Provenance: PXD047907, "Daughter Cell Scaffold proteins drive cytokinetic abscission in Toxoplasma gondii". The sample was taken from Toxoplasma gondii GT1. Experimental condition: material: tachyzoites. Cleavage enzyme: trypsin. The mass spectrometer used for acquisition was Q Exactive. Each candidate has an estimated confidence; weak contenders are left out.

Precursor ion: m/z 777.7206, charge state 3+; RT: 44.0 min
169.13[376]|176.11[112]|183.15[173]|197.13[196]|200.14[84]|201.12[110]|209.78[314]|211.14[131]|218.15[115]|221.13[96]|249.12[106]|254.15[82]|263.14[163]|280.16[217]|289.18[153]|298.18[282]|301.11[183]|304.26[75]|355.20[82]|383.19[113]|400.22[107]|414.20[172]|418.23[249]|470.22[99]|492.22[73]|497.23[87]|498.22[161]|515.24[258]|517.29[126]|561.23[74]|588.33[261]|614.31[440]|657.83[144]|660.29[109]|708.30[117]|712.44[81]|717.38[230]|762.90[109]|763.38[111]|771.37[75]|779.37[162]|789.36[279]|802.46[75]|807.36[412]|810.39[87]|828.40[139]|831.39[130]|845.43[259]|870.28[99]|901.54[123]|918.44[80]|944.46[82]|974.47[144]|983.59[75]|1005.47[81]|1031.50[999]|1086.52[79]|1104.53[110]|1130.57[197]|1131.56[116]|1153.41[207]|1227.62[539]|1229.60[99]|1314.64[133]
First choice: FTGWTDVPLSPVGEQEAVEAAK [99%]
PTMs: none
Calculated monoisotopic mass: 2330.1430 Da
Precursor mass error: -1.3 ppm
Backbone bonds with an ion: 16 of 21
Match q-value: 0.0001
From protein: Phosphoglycerate mutase (TGGT1_297060, S7UKZ1)
Measured neutral mass: 2330.140 Da
Peaks accounted for:
| m/z | ion |
|---|---|
| 1031.50 | y_10 |
| 1227.62 | y_12 |
| 614.31 | y_12^2+ |
| 807.36 | b_7 |
| 169.13 | internal VP-28 |
| 298.18 | internal PLS |
| 789.36 | b_7-18 |
| 588.33 | y_6 |
| 845.43 | y_8 |
| 418.23 | y_4 |
| 717.38 | y_7 |
| 280.16 | internal PLS-18 |
| 1130.57 | y_11 |
| 197.13 | internal VP |
| 183.15 | internal PL-28 |
| 414.20 | internal VGEQ |
| 779.37 | a_7 |
| 289.18 | y_3 |
| 657.83 | y_13^2+ |
| 974.47 | y_9 |
| 828.40 | y_8-17 |
| 1314.64 | y_13 |
| 211.14 | internal PL |
| 517.29 | y_5 |
| 708.30 | b_6 |
| 218.15 | y_2 |
| 383.19 | internal PVGE |
| 1104.53 | b_10 |
| 201.12 | y_2-17 |
| 762.90 | y_15^2+ |
| 400.22 | y_4-18 |
| 249.12 | b_2 |
| 221.13 | a_2 |
| 200.14 | y_2-18 |
| 254.15 | internal PVG |
| 1086.52 | b_10-18 |
| 492.22 | b_4 |